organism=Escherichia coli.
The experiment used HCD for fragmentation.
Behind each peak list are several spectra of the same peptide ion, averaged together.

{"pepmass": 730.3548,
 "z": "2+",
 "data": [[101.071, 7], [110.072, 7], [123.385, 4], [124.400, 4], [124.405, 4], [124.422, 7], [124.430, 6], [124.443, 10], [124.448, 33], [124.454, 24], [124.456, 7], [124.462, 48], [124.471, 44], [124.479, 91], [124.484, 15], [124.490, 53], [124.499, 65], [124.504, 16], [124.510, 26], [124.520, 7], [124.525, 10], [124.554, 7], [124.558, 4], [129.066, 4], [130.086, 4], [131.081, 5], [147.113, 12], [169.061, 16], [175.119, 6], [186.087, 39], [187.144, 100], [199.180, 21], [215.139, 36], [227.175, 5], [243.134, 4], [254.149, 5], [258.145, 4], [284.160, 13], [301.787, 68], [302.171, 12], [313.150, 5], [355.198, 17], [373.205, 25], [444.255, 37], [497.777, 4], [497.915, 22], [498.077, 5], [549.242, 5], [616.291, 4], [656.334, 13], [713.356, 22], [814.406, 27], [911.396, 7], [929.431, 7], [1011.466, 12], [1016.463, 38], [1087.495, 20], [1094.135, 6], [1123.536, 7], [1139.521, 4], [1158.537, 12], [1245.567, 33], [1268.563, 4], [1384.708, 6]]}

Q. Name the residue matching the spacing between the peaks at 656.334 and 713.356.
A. They sit 57.022 apart, and that matches glycine (G) (residue mass 57.021).

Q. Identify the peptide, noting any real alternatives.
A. {"TISAASDTGPDAPTR": "99%"}

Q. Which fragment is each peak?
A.
187.14: a2
1016.46: b11
215.14: b2
1245.57: y13
814.41: y8
373.21: b4
713.36: y7
1087.50: b12
355.20: b4-H2O
656.33: y6
284.16: b3-H2O
302.17: b3
1158.54: y12
929.43: y9
175.12: y1